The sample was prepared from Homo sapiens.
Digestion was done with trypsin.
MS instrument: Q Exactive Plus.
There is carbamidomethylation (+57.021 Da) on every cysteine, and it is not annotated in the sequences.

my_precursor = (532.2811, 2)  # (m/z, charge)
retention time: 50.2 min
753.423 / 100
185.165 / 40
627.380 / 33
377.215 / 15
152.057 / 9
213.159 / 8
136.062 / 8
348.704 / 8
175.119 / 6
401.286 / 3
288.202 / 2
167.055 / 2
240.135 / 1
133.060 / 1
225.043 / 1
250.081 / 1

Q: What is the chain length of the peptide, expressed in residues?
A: The peptide has 9 residues.

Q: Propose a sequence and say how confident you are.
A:
- VIGS(+79.97)PEILR (0.99)

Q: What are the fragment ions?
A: y1 = 175.119; a2 = 185.165; b2 = 213.159; y2 = 288.202; y6-H3PO4(2+) = 348.704; y7-H3PO4(2+) = 377.215; y3 = 401.286; y5 = 627.380; y7-H3PO4 = 753.423

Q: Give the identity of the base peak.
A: The peak at m/z 753.423 is y7-H3PO4: the last 7 residues (GSPEILR), charge 1+ after loss of phosphoric acid.